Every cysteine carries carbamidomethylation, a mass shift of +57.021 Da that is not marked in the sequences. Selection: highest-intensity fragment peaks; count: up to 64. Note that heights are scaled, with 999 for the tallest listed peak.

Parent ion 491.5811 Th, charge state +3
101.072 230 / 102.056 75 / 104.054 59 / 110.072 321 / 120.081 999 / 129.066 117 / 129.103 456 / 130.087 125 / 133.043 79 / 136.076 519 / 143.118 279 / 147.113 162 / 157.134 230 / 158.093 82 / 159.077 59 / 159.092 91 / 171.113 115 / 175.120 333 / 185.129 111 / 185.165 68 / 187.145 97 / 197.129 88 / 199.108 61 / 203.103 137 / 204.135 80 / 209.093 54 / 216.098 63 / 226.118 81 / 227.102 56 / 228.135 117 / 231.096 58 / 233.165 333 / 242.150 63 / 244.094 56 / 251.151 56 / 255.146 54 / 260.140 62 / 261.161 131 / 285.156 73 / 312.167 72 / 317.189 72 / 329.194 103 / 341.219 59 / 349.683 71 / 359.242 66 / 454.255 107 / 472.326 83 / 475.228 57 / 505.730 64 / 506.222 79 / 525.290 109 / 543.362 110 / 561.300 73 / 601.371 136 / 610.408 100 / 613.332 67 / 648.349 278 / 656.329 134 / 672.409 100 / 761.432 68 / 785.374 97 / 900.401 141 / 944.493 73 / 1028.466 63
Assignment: FLALQDEMAHAAR [near certain, 99%]
Elemental formula: C64H101N19O19S | Precursor error: -1.8 ppm | Protein: Myosin class II heavy chain (NCU09104, Q7SFP6) | Location: 1429-1441 | Taxon: Neurospora crassa
Peaks accounted for: 101.07 Q immonium, 102.06 E immonium, 104.05 M immonium, 110.07 H immonium, 120.08 F immonium, 158.09 y1-NH3, 175.12 y1, 233.17 a2, 261.16 b2, 317.19 y3, 454.26 y4, 505.73 y9-H2O 2+, 506.22 y9-NH3 2+, 525.29 y5, 656.33 y6, 785.37 y7, 900.40 y8, 1028.47 y9

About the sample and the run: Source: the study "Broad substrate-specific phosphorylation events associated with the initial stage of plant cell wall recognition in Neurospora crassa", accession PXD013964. The biological source of the sample is Neurospora crassa. Sample details: strain: FGSC 2489; genotype: wild type; medium: Vogel's salts, pre-grown on 2% sucrose; treatment: cellobiose; dose: 0.5%; time: 2 minute. Digested with trypsin. Tandem mass spectra were obtained on Q Exactive.